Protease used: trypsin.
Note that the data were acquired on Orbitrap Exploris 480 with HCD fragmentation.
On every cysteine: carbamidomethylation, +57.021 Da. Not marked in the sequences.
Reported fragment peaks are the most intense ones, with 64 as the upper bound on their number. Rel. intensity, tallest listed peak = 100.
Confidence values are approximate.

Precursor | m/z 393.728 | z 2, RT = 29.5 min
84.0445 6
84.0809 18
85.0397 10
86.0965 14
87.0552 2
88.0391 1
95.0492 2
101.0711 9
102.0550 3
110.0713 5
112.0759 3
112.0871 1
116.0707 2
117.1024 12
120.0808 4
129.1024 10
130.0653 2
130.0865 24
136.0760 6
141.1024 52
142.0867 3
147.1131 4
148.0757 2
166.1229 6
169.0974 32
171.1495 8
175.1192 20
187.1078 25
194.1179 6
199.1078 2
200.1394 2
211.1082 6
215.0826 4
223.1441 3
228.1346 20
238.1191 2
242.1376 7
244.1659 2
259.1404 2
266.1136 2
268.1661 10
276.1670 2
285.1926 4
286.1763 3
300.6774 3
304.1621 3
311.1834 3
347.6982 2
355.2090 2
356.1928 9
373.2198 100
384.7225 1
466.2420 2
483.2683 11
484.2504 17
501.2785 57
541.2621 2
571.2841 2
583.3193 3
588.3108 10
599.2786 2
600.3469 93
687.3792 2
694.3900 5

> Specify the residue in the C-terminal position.
Arginine, symbol R.

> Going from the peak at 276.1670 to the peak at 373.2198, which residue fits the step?
Taking the difference yields 97.0528, in agreement with proline (P), residue mass 97.0528.

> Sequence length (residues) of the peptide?
Peptide length = 7 residues.

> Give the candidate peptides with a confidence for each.
VVNTPTR, 95%

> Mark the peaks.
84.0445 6 unassigned
84.0809 18 unassigned
85.0397 10 unassigned
86.0965 14 unassigned
87.0552 2 immonium N
88.0391 1 unassigned
95.0492 2 unassigned
101.0711 9 unassigned
102.0550 3 unassigned
110.0713 5 unassigned
112.0759 3 unassigned
112.0871 1 immonium R-NH3
116.0707 2 unassigned
117.1024 12 unassigned
120.0808 4 unassigned
129.1024 10 unassigned
130.0653 2 unassigned
130.0865 24 unassigned
136.0760 6 unassigned
141.1024 52 unassigned
142.0867 3 unassigned
147.1131 4 unassigned
148.0757 2 unassigned
166.1229 6 unassigned
169.0974 32 unassigned
171.1495 8 a2
175.1192 20 y1
187.1078 25 unassigned
194.1179 6 unassigned
199.1078 2 unassigned
200.1394 2 unassigned
211.1082 6 unassigned
215.0826 4 unassigned
223.1441 3 unassigned
228.1346 20 unassigned
238.1191 2 unassigned
242.1376 7 unassigned
244.1659 2 unassigned
259.1404 2 y2-NH3
266.1136 2 unassigned
268.1661 10 unassigned
276.1670 2 y2
285.1926 4 a3
286.1763 3 unassigned
300.6774 3 unassigned
304.1621 3 unassigned
311.1834 3 unassigned
347.6982 2 unassigned
355.2090 2 y3-H2O
356.1928 9 y3-NH3
373.2198 100 y3
384.7225 1 precursor-H2O^2
466.2420 2 unassigned
483.2683 11 unassigned
484.2504 17 unassigned
501.2785 57 unassigned
541.2621 2 unassigned
571.2841 2 y5-NH3
583.3193 3 unassigned
588.3108 10 y5
599.2786 2 unassigned
600.3469 93 unassigned
687.3792 2 y6
694.3900 5 unassigned

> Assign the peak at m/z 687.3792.
At m/z 687.3792: y6, corresponding to the last 6 residues (VNTPTR), charge 1+.